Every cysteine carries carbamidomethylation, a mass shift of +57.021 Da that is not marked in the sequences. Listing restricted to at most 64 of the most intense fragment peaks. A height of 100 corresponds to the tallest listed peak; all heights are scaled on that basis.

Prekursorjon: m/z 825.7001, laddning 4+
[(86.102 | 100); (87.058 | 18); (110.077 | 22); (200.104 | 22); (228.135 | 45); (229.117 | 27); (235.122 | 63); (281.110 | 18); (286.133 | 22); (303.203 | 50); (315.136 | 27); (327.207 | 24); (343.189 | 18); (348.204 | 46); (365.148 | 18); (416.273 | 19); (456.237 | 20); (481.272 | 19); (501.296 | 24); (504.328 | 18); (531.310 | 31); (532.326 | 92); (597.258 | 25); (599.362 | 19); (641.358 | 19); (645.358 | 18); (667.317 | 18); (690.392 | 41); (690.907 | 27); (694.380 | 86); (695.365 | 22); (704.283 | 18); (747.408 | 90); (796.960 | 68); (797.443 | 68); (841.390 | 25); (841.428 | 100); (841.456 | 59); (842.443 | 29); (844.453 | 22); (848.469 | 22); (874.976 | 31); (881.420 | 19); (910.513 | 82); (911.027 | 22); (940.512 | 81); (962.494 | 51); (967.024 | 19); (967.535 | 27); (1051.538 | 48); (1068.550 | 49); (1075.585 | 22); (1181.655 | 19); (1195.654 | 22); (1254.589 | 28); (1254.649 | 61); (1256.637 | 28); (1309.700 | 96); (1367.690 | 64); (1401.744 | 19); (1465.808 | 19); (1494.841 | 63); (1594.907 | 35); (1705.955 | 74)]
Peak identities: 303.20 -> y3 | 348.20 -> int(PHI) | 504.33 -> a5 | 531.31 -> y5 | 532.33 -> b5 | 690.39 -> b13++ | 694.38 -> y6 | 747.41 -> b14++ | 796.96 -> b15++ | 797.44 -> y29++++ | 841.46 -> y7 | 910.51 -> b17++ | 940.51 -> y8 | 1051.54 -> y9-NH3 | 1254.65 -> y11 | 1705.96 -> b16
Best candidate: IAPHIPIHLSTQANVLNLLDAQVFYDLGVK
Match confidence: 90%
Formula: C153H243N39O42; Calculated monoisotopic mass: 3298.8078 Da; Share of listed intensity explained: 40%; Bonds covered: 13 of 29; Protein: tRNA hydroxylation protein P (trhP, P56113); Protein positions: 108-137; Residues whose order the peaks leave open: A2-I5, P6-A13, D20-Q22, D26-L27, G28-K30

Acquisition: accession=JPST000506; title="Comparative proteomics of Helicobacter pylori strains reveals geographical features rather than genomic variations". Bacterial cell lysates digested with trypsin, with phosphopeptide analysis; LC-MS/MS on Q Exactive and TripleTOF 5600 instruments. Sample details: organism: Helicobacter pylori. The protease here was trypsin.